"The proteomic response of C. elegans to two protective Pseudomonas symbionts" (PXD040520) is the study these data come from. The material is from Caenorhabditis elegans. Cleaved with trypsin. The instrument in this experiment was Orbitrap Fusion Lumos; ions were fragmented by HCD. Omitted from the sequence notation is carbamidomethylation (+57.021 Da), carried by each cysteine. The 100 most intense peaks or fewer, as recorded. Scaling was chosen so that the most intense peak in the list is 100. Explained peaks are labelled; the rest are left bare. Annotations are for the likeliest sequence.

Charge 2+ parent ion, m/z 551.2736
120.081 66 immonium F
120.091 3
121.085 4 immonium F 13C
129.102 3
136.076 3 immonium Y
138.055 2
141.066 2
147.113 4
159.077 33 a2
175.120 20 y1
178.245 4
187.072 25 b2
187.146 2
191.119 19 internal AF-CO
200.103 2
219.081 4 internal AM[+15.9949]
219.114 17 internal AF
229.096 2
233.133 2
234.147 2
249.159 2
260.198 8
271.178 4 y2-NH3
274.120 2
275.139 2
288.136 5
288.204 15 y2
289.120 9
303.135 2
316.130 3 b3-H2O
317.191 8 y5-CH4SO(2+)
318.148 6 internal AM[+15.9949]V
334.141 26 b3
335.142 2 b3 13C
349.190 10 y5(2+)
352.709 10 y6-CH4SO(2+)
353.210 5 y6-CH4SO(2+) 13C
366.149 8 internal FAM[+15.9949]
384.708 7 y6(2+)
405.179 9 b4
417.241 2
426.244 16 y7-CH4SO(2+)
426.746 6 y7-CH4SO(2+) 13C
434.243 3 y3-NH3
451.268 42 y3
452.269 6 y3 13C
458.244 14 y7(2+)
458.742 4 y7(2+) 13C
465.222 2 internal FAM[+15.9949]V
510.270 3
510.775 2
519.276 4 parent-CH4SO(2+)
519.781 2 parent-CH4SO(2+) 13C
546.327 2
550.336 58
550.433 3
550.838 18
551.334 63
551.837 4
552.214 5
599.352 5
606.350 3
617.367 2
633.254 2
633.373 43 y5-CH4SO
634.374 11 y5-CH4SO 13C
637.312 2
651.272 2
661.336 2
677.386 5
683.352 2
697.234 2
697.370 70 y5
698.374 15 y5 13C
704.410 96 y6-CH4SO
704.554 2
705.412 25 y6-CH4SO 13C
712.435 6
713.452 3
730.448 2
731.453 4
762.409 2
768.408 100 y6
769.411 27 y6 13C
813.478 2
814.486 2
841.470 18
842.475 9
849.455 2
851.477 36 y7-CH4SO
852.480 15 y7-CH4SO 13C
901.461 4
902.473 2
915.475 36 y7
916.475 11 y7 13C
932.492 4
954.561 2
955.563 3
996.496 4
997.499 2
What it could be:
- DAFAM[+15.9949]VYLR (0.99)
Mods: oxidation on M5
Calculated mass: 1100.5325 Da
Mass error: +0.2 ppm
Matched intensity: 74%
Bonds covered: 6 of 8
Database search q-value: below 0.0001
Order not fixed by the main ion series: D1-A2, M5-V6